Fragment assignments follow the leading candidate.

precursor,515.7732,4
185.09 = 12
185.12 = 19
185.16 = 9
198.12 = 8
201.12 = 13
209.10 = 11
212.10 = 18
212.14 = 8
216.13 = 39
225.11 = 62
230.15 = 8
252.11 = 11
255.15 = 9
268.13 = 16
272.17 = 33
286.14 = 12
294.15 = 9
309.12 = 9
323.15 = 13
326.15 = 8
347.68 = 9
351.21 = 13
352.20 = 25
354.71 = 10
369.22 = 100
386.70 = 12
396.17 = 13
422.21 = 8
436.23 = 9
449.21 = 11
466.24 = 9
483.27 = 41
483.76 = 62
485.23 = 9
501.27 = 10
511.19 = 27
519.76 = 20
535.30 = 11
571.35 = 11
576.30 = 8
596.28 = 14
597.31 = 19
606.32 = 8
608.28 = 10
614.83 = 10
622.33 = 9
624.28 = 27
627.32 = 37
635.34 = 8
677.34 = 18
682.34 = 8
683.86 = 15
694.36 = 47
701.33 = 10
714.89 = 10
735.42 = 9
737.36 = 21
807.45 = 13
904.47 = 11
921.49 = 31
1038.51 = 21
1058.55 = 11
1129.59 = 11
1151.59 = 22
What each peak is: internal-PS 185.09 | y3(2+) 185.12 | b2-H2O 198.12 | internal-SL 201.12 | internal-AH 209.10 | internal-PN 212.10 | b2 216.13 | internal-HN 252.11 | y2-NH3 255.15 | internal-PST-H2O 268.13 | y2 272.17 | internal-PST 286.14 | internal-AHN 323.15 | internal-PNN 326.15 | y6(2+) 347.68 | y3-H2O 351.21 | y3-NH3 352.20 | y3 369.22 | internal-VAHN 422.21 | internal-AHNL 436.23 | y4-NH3 466.24 | y4 483.27 | b5 501.27 | y5 597.31 | y11-NH3(2+) 606.32 | y11(2+) 614.83 | b12(2+) 627.32 | y6-NH3 677.34 | b13(2+) 683.86 | y6 694.36 | b7-H2O 701.33 | y13(2+) 714.89 | y7 807.45 | y8-NH3 904.47 | y8 921.49 | y9 1058.55 | y10 1129.59
Possible identities: {"SKPSTMSLVAHNLPNNPPR": 0.99}
Formula: C88H146N28O27S | Calculated mass: 2059.0633 Da | Precursor error: +0.2 ppm | Backbone bonds with an ion: 13 of 18 | Source protein: Sulfite reductase, dissimilatory-type, beta subunit (dsrB-1, Q8KE39) | Measured neutral mass: 2059.064 Da | Order not fixed by the main ion series: S1-K2, P3-T5, S7-L8, P18-R19

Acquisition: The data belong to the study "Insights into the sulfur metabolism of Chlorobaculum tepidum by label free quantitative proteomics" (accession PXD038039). The sample under study is from Chlorobaculum tepidum TLS. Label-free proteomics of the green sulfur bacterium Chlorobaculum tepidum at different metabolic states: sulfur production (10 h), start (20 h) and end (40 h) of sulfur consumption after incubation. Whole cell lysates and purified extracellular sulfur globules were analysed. Proteolytic enzyme: trypsin. Fragmentation by HCD.